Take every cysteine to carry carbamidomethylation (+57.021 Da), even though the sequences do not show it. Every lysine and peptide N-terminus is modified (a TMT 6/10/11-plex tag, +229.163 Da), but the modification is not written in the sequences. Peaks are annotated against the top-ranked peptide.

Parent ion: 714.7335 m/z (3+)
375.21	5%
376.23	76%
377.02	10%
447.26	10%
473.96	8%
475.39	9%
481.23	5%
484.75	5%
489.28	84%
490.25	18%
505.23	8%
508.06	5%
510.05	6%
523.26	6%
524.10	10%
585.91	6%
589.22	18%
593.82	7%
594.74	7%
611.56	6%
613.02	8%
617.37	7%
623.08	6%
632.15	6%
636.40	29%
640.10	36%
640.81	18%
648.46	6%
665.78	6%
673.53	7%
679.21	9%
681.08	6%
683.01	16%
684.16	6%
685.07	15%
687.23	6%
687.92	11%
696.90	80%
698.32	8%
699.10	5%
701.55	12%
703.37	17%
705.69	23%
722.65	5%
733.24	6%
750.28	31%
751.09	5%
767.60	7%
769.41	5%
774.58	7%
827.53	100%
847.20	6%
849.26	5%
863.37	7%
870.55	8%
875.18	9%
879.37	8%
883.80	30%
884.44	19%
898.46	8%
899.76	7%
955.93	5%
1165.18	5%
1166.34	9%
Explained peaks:
y1: 376.23
y2: 489.28
y3: 636.40
y4: 750.28
y5: 863.37
b5: 879.37
b8: 1166.34
b9^2+: 640.10
b10^2+: 696.90
b12^2+: 827.53
b13^2+: 884.44
b10-H2O^2+: 687.92
y2 isotope: 490.25
y4 isotope: 751.09
Ranking:
1. FWMANASELLNFIK - 99%
Modifications: only the fixed ones
Matched intensity: 54%
Cleavages seen: 7 of 13
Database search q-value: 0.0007
Taxon: Homo sapiens
Precursor neutral mass: 2141.179 Da
Peptide ends: one end was not made by the enzyme

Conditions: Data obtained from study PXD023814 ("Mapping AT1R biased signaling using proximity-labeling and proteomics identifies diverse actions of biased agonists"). The sample is from Homo sapiens. Cleavage enzyme: trypsin. For these spectra the fragmentation method was CID. MS2 resolution: low (0.5 m/z tolerance).